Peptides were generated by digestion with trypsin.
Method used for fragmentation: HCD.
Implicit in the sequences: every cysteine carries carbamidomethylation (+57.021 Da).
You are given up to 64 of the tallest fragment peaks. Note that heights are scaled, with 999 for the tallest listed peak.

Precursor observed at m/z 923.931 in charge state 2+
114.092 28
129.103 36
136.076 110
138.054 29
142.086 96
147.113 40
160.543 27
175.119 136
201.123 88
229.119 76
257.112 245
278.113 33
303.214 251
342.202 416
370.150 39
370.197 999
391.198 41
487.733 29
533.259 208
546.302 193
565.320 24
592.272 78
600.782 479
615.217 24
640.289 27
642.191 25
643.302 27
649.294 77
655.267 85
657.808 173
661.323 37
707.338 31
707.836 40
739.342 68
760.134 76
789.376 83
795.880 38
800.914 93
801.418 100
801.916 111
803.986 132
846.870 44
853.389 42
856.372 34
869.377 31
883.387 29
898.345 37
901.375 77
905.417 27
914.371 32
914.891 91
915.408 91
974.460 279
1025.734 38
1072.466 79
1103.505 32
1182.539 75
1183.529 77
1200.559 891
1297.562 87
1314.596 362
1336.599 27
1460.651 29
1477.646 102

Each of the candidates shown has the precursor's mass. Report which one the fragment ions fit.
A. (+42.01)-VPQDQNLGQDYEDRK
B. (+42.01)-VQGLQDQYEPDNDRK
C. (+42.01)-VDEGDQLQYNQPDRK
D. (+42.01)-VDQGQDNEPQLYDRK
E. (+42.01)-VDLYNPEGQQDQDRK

Answer: E

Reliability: confident
Fragment ions: 147.113 y1; 303.214 y2; 546.302 y4; 661.323 y5; 789.376 y6; 974.460 y8; 487.733 y8++; 1103.505 y9; 1200.559 y10; 600.782 y10++; 1314.596 y11; 657.808 y11++; 1477.646 y12; 739.342 y12++; 795.880 y13++; 853.389 y14++; 142.086 b1; 257.112 b2; 370.197 b3; 533.259 b4; 129.103 y1-H2O; 1182.539 y10-H2O; 1183.529 y10-NH3; 592.272 y10-NH3++; 1297.562 y11-NH3; 649.294 y11-NH3++; 1460.651 y12-NH3; 856.372 b7-NH3; 114.092 a1; 229.119 a2; 342.202 a3; 915.408 precursor-NH3++; 278.113 internal-YN; 391.198 internal-LYN; 655.267 internal-PEGQQD; 136.076 imm Y